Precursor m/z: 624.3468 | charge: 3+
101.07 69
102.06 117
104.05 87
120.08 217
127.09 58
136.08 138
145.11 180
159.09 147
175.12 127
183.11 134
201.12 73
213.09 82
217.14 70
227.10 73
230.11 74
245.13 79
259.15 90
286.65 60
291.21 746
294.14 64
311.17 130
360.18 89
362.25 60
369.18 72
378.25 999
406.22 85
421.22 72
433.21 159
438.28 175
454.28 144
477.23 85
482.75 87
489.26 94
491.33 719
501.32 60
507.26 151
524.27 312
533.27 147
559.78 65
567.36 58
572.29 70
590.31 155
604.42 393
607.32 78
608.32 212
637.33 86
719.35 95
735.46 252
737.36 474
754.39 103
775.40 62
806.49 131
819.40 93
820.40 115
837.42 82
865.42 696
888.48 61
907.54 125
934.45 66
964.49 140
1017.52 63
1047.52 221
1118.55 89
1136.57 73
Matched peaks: 291.21: y1 +K[iTRAQ4plex]; 378.25: y2 +S; 491.33: y3 +L; 604.42: y4 +L; 735.46: y5 +M; 806.49: y6 +A; 907.54: y7 +T; 259.15: b1 +[iTRAQ4plex]-N; 406.22: b2 +F; 507.26: b3 +T; 608.32: b4 +T; 737.36: b5 +E; 865.42: b6 +Q; 964.49: b7 +V; 1136.57: b9 +TA; 489.26: b3-H2O; 590.31: b4-H2O; 719.35: b5-H2O; 1047.52: b8-H2O; 1118.55: b9-H2O; 837.42: a6; 183.11: int. VT-H2O; 201.12: int. VT; 217.14: int. ML-CO; 245.13: int. ML; 101.07: Imm-Q; 102.06: Imm-E; 104.05: Imm-M; 120.08: Imm-F; 145.11: tag ion
Top candidate: [iTRAQ4plex]-NFTTEQVTAMLLSK[iTRAQ4plex] - very high
Formula: C77[13C]6H139N19[15N]2O25S
Error: +3.8 ppm
Share of listed intensity explained: 68%
Bond coverage: 13 of 13
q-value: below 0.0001
Organism: Mus musculus

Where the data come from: The material is from Mus musculus. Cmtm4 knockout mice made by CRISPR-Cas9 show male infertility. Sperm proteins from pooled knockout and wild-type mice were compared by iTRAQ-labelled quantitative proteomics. Sample details: material: sperm; itraq mix: Cmtm4 knockout and wild type. Peptides were produced with trypsin as the protease. Acquired on Q Exactive.